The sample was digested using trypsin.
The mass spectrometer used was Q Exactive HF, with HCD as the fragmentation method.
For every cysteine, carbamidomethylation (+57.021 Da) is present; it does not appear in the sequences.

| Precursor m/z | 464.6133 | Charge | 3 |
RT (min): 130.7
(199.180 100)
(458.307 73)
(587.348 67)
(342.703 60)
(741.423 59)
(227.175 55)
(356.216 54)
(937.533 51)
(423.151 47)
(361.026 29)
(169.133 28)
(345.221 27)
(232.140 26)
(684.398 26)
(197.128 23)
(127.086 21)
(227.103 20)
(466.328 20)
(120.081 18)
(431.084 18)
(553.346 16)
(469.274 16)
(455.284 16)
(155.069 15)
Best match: ILEVPVGPELLGR - high
Theoretical neutral mass: 1390.8184 Da
Order not fixed by the main ion series: P5-V6, G12-R13
Marked peaks: y2 +GR = 232.140, y3 +L = 345.221, y4 +L = 458.307, y5 +E = 587.348, y6 +P = 684.398, y6²⁺ = 342.703, y7 +G = 741.423, y9 +PV = 937.533, y9²⁺ = 469.274, b2 +IL = 227.175, b3 +E = 356.216, b4 +V = 455.284, a2 = 199.180, internal-VP-CO = 169.133, internal-VP = 197.128, internal-PE = 227.103